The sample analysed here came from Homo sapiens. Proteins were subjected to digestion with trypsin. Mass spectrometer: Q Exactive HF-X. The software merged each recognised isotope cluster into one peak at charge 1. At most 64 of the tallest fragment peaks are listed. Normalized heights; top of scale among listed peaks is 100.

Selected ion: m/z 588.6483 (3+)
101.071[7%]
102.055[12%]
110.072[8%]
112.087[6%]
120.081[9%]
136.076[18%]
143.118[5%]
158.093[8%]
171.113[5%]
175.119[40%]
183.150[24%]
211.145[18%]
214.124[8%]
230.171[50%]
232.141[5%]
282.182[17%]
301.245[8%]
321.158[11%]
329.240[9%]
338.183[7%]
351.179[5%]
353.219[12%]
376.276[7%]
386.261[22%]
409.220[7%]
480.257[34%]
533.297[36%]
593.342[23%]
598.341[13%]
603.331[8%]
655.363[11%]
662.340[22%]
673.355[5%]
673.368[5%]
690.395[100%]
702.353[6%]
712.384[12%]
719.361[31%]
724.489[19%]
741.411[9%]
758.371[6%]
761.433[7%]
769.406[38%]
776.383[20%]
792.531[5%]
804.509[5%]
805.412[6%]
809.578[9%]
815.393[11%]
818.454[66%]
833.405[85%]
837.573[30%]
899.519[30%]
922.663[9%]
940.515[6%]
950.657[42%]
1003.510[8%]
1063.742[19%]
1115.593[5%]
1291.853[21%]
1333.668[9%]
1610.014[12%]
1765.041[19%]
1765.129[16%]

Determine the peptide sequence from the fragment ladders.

Precursor: m/z 588.6483; charge: 3+; neutral mass: 1762.923 Da.

With water plus a proton (19.018) as the starting point, the y ladder from the C-terminus reads:
y1 175.119: +156.101 = R
y2 338.183: +163.064 = Y
y3 409.220: +71.037 = A
y4 480.257: +71.037 = A
y5 593.342: +113.085 = L/I
y6 690.395: +97.053 = P
y7 761.433: +71.038 = A
y8 818.454: +57.021 = G
MH+ exceeds the last y ion by 945.48, corresponding to unidentified residues

In the b series, reading runs from the N-terminus and begins at a proton (1.007):
b1 329.240: +328.233 = V with the terminal +229.16
b2 386.261: +57.021 = G
b3 533.297: +147.036 = M(+15.99)
b4 662.340: +129.043 = E
b5 719.361: +57.021 = G
b6 776.383: +57.022 = G
b7 833.405: +57.022 = G
b9 1003.510: +170.105 = a gap consistent with A + V, or G + L/I

From b 833.405, y 818.454 and the neutral mass: 113.08 = L/I

(tmt)-VGM(ox)EGGGLGAPLAAYR, calculated mass 1762.924 Da, is the peptide that was matched. The steps do not tell L from I, so the letters chosen there are not shown by the ladders.

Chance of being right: 99%
Interpreted peaks: {"102.055": "E immonium", "112.087": "R-NH3 immonium", "136.076": "Y immonium", "143.118": "GL-CO internal", "158.093": "y1-NH3", "171.113": "GL internal", "175.119": "y1", "183.150": "PL-CO internal", "211.145": "PL internal", "230.171": "intact tag", "282.182": "APL internal", "301.245": "a1", "321.158": "y2-NH3", "329.240": "b1", "338.183": "y2", "353.219": "APLA internal", "386.261": "b2", "409.220": "y3", "480.257": "y4", "533.297": "b3", "593.342": "y5", "598.341": "b4-CH4SO", "655.363": "b5-CH4SO", "662.340": "b4", "673.368": "y6-NH3", "690.395": "y6", "712.384": "b6-CH4SO", "719.361": "b5", "758.371": "b6-H2O", "761.433": "y7", "769.406": "b7-CH4SO", "776.383": "b6", "805.412": "a7", "815.393": "b7-H2O", "818.454": "y8", "833.405": "b7", "1003.510": "b9"}